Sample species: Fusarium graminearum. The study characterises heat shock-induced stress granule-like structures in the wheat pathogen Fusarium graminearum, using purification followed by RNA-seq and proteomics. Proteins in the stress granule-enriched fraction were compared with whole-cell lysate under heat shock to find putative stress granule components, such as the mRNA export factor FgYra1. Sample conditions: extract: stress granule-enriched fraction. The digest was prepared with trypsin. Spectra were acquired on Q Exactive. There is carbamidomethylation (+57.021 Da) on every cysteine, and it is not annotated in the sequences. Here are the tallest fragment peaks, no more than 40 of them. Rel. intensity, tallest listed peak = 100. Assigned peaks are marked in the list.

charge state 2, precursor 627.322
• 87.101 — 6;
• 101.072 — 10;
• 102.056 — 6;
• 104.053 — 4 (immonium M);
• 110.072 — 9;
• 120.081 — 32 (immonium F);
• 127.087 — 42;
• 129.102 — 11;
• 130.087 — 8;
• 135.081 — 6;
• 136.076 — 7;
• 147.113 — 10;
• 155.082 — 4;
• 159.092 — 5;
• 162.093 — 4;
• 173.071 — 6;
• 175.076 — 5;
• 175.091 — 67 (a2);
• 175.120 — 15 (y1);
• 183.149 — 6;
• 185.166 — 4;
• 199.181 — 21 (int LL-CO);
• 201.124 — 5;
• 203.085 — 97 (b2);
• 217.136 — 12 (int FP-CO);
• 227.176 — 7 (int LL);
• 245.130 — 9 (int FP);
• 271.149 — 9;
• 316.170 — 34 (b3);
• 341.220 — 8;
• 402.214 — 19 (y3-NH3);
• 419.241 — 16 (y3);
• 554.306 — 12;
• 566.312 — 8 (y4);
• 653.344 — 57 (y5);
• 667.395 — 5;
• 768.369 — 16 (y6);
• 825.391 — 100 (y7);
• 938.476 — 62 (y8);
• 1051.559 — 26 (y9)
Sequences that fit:
1) AMLLGDSFPFR - 99%
Modifications: none; Molecular formula: C58H88N14O15S; Observed mass: 1252.629 Da